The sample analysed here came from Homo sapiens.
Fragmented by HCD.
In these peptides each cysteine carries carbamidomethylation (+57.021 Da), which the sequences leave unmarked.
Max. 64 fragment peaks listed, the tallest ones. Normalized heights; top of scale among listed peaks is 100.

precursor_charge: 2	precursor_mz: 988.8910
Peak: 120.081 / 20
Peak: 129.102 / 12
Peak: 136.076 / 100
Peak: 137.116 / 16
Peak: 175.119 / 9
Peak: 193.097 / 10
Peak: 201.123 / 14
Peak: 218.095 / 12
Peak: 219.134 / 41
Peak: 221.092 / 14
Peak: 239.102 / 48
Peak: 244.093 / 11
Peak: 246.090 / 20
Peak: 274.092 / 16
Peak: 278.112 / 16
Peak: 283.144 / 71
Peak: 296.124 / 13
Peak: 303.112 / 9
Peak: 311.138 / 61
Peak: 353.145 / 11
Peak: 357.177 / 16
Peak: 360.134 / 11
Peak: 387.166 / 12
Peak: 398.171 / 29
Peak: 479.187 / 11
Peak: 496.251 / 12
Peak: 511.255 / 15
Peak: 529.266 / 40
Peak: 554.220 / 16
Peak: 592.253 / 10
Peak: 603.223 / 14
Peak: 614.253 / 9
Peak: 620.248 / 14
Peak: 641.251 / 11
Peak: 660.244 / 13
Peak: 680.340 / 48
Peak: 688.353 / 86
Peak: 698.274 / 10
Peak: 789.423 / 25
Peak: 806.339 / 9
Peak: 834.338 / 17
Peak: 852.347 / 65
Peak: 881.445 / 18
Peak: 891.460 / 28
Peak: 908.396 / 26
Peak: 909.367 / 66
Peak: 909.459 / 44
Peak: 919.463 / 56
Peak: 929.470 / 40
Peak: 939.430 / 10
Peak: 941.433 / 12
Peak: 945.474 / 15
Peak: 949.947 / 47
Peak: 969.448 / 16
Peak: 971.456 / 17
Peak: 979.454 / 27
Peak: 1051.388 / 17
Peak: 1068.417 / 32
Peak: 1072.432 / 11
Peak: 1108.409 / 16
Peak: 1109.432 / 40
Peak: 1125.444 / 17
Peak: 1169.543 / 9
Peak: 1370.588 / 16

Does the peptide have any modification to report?
No modification to report.

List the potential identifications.
NMGGPYGGGNYGPGGSGGSGGYG
Reliability: 99%

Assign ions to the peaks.
239.10 -> y_2, 296.12 -> y_3, 353.15 -> y_4, 554.22 -> y_7, 641.25 -> y_8, 698.27 -> y_9, 852.35 -> y_11, 909.37 -> y_12, 1072.43 -> y_13, 246.09 -> b_2, 303.11 -> b_3, 360.13 -> b_4, 620.25 -> b_6, 1068.42 -> b_11, 1125.44 -> b_12, 221.09 -> y_2-H2O, 278.11 -> y_3-H2O, 479.19 -> y_6-H2O, 834.34 -> y_11-H2O, 603.22 -> b_6-NH3, 660.24 -> b_7-NH3, 1051.39 -> b_11-NH3, 1108.41 -> b_12-NH3, 218.10 -> a_2, 592.25 -> a_6, 136.08 -> Y immonium

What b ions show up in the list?
b2, b3, b4, b6, b11 and b12.